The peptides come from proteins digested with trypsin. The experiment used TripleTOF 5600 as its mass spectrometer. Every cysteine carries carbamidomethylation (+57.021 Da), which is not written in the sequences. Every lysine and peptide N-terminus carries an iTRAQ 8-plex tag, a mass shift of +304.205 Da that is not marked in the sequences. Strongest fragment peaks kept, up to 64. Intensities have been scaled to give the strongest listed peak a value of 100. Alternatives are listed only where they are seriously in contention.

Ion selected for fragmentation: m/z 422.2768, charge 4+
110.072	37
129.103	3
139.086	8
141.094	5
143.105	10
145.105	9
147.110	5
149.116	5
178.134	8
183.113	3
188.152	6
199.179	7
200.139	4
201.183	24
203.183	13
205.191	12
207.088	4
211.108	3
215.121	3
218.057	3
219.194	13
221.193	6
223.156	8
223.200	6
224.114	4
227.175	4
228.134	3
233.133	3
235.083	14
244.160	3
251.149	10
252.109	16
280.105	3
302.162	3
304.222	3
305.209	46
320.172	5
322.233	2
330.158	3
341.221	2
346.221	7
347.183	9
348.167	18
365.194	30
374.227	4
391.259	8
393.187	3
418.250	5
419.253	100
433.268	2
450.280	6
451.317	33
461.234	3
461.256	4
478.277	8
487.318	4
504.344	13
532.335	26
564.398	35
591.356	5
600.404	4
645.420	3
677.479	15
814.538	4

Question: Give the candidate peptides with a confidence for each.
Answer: NLLLNHLIK
Reliability: 0.99
Alternatives: nothing close

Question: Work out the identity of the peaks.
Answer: 451.317 y1, 564.398 y2, 677.479 y3, 814.538 y4, 419.253 b1, 532.335 b2, 645.420 b3, 391.259 a1, 504.344 a2, 199.179 LL-CO internal, 200.139 LN-CO internal, 223.156 HL-CO internal, 224.114 NH-CO internal, 227.175 LL internal, 228.134 LN internal, 251.149 HL internal, 252.109 NH internal, 365.194 LNH internal, 478.277 LLNH internal, 110.072 immonium H, 305.209 tag ion

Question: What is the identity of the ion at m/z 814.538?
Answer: The ion y4 accounts for m/z 814.538: the last 4 residues (HLIK), charge 1+.

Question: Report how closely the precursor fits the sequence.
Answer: theoretical_mz=422.2776; error=-1.9 ppm.

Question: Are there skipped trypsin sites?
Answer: No, none.